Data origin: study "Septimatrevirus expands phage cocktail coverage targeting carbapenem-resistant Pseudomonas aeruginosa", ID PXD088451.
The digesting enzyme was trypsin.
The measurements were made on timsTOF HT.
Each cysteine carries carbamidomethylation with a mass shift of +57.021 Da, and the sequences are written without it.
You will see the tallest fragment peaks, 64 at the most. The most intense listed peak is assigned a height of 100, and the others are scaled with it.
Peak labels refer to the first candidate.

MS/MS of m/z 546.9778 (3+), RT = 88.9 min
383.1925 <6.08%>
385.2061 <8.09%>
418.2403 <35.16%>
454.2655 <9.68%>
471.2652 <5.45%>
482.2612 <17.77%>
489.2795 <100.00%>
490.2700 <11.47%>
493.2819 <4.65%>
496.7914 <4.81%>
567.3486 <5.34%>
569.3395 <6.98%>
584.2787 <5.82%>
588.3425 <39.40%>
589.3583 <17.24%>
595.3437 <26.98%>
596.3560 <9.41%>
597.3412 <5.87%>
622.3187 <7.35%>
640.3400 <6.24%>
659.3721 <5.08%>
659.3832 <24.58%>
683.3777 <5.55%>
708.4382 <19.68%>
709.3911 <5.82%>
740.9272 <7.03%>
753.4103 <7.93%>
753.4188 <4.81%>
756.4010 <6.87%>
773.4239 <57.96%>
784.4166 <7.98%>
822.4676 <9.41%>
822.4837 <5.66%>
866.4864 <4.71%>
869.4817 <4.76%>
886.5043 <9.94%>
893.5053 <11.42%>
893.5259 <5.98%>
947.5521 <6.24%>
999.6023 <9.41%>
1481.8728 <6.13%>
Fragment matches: y4 = 418.2403, y5 +A = 489.2795, y6 +V = 588.3425, y7 +A = 659.3832, y8 +N = 773.4239, y9 +I = 886.5043, y10 +L = 999.6023, y15(2+) = 740.9272, b7 = 640.3400, b8 +L = 753.4103, b9 +I = 866.4864, y5-H2O = 471.2652, y8-NH3 = 756.4010, y9-NH3 = 869.4817, y12-H2O(2+) = 569.3395, b7-H2O = 622.3187, internal PIDG = 383.1925, internal IDGV = 385.2061, internal PIDGV = 482.2612, internal PIDGVL = 595.3437
Proposed sequence: GTPIDGVLINAVASVGR (confidence 0.99)
Modifications: none
Formula: C71H123N21O23
Theoretical neutral mass: 1637.9101 Da
Error: +0.9 ppm
Matched intensity: 70%
Precursor neutral mass: 1637.912 Da
Cleavage: one end was not made by the enzyme
Order taken from the database: G1-T2, P3-V7, S14-R17